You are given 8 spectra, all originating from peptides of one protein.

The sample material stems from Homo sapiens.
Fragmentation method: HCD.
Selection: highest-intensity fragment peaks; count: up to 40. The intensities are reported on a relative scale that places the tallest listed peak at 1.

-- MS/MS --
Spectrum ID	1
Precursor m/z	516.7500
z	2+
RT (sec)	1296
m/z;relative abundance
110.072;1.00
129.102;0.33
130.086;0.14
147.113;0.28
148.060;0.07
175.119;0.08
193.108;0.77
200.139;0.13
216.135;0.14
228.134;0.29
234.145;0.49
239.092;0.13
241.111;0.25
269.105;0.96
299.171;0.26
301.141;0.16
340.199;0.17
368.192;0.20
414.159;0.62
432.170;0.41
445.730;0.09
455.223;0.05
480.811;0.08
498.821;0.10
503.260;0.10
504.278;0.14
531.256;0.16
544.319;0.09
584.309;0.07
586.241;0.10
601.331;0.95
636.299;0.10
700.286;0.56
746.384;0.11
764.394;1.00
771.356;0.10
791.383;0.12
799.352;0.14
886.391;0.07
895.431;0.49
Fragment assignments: 110.072 (H immonium); 129.102 (y1-H2O); 130.086 (y1-NH3); 147.113 (y1); 216.135 (y2-H2O); 234.145 (y2); 241.111 (a2); 269.105 (b2); 368.192 (internal PGNV); 414.159 (b3-H2O); 432.170 (b3); 455.223 (internal PGNVS); 504.278 (y5); 584.309 (y6-NH3); 586.241 (b5); 601.331 (y6); 700.286 (b6); 746.384 (y7-H2O); 764.394 (y7); 771.356 (a7); 799.352 (b7); 886.391 (b8); 895.431 (y8)
Top candidate: HMYPGNVSK
How sure: 0.99

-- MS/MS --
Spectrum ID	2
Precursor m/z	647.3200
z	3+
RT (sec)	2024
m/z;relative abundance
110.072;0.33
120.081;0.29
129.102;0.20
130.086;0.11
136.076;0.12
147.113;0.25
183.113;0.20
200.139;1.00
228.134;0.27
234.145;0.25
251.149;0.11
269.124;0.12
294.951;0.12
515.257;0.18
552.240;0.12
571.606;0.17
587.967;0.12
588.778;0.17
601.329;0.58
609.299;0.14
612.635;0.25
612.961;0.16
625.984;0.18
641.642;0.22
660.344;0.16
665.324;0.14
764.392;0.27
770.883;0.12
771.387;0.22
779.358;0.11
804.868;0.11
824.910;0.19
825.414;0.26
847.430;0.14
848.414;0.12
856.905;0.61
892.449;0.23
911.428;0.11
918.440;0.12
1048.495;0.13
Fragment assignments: 110.072 (H immonium); 129.102 (y1-H2O); 130.086 (y1-NH3); 136.076 (Y immonium); 147.113 (y1); 200.139 (a2); 228.134 (b2); 234.145 (y2); 251.149 (internal LH); 269.124 (b5 2+); 515.257 (b9 2+); 571.606 (y15 3+); 588.778 (b10 2+); 601.329 (y6); 609.299 (y16 3+); 625.984 (precursor-CH4SO 3+); 641.642 (precursor-NH3 3+); 764.392 (y7); 770.883 (y13 2+); 771.387 (y13 2+ iso1); 824.910 (y15-CH4SO 2+); 825.414 (y15-CH4SO 2+ iso1); 847.430 (y8-CH4SO); 856.905 (y15 2+); 892.449 (b8); 911.428 (y8); 1048.495 (y9)
Top candidate: NLGDHELLHM[Oxidation]YPGNVSK
How sure: 0.90

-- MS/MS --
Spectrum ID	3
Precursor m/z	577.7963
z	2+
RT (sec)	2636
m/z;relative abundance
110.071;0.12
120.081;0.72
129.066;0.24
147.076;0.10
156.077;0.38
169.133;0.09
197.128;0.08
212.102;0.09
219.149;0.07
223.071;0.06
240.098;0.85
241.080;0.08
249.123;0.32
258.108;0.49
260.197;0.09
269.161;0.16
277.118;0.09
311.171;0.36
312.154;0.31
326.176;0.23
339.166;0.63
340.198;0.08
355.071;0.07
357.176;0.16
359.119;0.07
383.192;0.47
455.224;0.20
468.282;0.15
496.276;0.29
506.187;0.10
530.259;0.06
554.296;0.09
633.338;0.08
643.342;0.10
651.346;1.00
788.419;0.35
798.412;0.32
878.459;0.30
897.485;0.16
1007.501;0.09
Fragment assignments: 110.071 (H immonium); 120.081 (F immonium); 156.077 (y1); 169.133 (internal PV-CO); 197.128 (internal PV); 240.098 (b2-H2O); 241.080 (b2-NH3); 258.108 (b2); 269.161 (y2); 312.154 (internal PVD); 326.176 (y6 2+); 339.166 (b3-H2O); 340.198 (y3); 357.176 (b3); 383.192 (internal PVDA); 455.224 (y4); 496.276 (internal PVDAL); 554.296 (y5); 633.338 (y6-H2O); 651.346 (y6); 798.412 (y7); 897.485 (y8)
Top candidate: EQVFPVDALH
How sure: 0.99

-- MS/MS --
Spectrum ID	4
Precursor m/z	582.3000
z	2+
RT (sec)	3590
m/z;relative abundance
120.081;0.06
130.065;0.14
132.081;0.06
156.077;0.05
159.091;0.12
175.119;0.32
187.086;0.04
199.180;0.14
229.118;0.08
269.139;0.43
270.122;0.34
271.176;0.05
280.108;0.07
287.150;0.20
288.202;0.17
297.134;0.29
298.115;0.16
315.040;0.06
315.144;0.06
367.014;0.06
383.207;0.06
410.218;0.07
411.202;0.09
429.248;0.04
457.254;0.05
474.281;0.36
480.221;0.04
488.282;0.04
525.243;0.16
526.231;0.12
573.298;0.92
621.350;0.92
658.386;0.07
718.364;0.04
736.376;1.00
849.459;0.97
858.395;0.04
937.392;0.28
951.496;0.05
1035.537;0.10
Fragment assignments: 120.081 (F immonium); 159.091 (W immonium); 175.119 (y1); 229.118 (internal LD); 271.176 (y2-NH3); 287.150 (a2); 288.202 (y2); 297.134 (b2-H2O); 298.115 (b2-NH3); 315.144 (b2); 410.218 (b3-H2O); 411.202 (b3-NH3); 457.254 (y3-NH3); 474.281 (y3); 525.243 (b4-H2O); 526.231 (b4-NH3); 573.298 (precursor-H2O 2+); 621.350 (y4); 718.364 (y5-H2O); 736.376 (y5); 849.459 (y6); 858.395 (b6-H2O); 1035.537 (y7)
Top candidate: QWLDFWLR
How sure: 0.90

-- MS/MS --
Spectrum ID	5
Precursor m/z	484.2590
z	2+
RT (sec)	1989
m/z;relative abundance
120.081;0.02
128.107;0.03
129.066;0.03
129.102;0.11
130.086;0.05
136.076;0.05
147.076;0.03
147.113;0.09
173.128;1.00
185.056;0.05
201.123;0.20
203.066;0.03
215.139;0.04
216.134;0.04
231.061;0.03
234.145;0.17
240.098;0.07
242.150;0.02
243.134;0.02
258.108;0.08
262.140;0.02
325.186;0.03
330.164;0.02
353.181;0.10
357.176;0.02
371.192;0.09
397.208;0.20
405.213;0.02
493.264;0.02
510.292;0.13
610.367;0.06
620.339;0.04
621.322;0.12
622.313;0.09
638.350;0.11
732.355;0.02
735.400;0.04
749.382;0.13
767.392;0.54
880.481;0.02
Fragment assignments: 129.102 (y1-H2O); 130.086 (y1-NH3); 136.076 (Y immonium); 147.113 (y1); 173.128 (a2); 201.123 (b2); 215.139 (internal LE-CO); 216.134 (y2-H2O); 234.145 (y2); 240.098 (internal EQ-H2O); 242.150 (internal QL); 243.134 (internal LE); 258.108 (internal EQ); 330.164 (b3); 353.181 (internal LEQ-H2O); 371.192 (internal LEQ); 397.208 (y3); 405.213 (internal QLY); 493.264 (y4-NH3); 510.292 (y4); 620.339 (y5-H2O); 621.322 (y5-NH3); 638.350 (y5); 749.382 (y6-H2O); 767.392 (y6); 880.481 (y7)
Top candidate: SLEQLYSK
How sure: 0.99

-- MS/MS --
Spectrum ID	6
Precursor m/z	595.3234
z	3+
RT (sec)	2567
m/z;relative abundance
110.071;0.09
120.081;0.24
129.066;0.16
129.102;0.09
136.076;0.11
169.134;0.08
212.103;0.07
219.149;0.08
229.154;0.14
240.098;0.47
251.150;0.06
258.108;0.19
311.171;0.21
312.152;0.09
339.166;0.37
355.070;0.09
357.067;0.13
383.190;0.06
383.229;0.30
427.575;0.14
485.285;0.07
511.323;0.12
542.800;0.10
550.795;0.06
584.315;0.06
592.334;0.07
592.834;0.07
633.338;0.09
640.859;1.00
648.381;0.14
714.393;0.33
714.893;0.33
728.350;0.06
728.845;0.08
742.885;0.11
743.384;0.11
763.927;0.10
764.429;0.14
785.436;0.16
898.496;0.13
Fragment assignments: 110.071 (H immonium); 120.081 (F immonium); 229.154 (y2); 240.098 (b2-H2O); 251.150 (internal LH); 258.108 (b2); 339.166 (b3-H2O); 383.190 (internal PVDA); 383.229 (y4); 485.285 (y9 2+); 511.323 (y5); 542.800 (y10 2+); 592.334 (y11 2+); 592.834 (y11 2+ iso1); 633.338 (internal PVDALH); 640.859 (y12 2+); 648.381 (y6); 714.393 (y13 2+); 714.893 (y13 2+ iso1); 763.927 (y14 2+); 764.429 (y14 2+ iso1); 785.436 (y7)
Top candidate: EQVFPVDALHHKPGPL
How sure: 0.99

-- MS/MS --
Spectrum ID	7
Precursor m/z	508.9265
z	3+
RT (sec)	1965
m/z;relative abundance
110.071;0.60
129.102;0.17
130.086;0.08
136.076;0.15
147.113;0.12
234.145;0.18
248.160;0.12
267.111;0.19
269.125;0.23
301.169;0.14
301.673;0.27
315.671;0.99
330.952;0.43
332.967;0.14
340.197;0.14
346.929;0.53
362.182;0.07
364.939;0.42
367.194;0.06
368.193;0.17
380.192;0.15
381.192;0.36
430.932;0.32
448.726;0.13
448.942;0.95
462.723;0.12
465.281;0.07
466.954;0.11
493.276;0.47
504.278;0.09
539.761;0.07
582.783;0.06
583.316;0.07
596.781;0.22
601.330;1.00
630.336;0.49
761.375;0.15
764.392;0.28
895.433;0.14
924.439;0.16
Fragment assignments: 110.071 (H immonium); 129.102 (y1-H2O); 130.086 (y1-NH3); 136.076 (Y immonium); 147.113 (y1); 234.145 (y2); 267.111 (b2); 269.125 (internal PGN); 301.169 (y6 2+); 315.671 (b5 2+); 362.182 (b3-H2O); 368.193 (internal PGNV); 380.192 (b3); 381.192 (b6 2+); 462.723 (b7 2+); 465.281 (a4); 493.276 (b4); 504.278 (y5); 539.761 (b9 2+); 583.316 (y6-H2O); 596.781 (b10 2+); 601.330 (y6); 630.336 (b5); 761.375 (b6); 764.392 (y7); 895.433 (y8); 924.439 (b7)
Top candidate: HELLHMYPGNVSK
How sure: 0.99

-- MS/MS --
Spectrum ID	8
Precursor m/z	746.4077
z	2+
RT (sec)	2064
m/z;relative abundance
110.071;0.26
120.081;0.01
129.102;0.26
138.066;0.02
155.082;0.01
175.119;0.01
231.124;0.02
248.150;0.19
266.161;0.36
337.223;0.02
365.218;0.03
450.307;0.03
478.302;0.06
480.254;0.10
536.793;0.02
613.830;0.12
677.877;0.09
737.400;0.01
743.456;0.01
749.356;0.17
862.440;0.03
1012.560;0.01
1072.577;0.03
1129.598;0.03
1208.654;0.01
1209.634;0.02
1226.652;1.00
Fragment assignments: 110.071 (H immonium); 120.081 (F immonium); 155.082 (internal PG); 175.119 (y1); 248.150 (b2-H2O); 266.161 (b2); 365.218 (internal PGPL); 478.302 (internal PGPLL); 480.254 (y4); 536.793 (y10 2+); 613.830 (y12 2+); 677.877 (y13 2+); 737.400 (precursor-H2O 2+); 743.456 (b7); 749.356 (y7); 862.440 (y8); 1012.560 (b10); 1072.577 (y10); 1129.598 (y11); 1209.634 (y12-NH3); 1226.652 (y12)
Top candidate: HKPGPLLPGDSAFR
How sure: 0.99

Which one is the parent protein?
DNA polymerase subunit gamma-2 (POLG2, Q9UHN1).

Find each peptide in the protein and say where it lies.
EQVFPVDALH (123-132), EQVFPVDALHHKPGPL (123-138), HKPGPLLPGDSAFR (133-146), QWLDFWLR (250-257), NLGDHELLHMYPGNVSK (305-321), HELLHMYPGNVSK (309-321), HMYPGNVSK (313-321), SLEQLYSK (424-431).

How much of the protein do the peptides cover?
57 of its 485 residues (12%).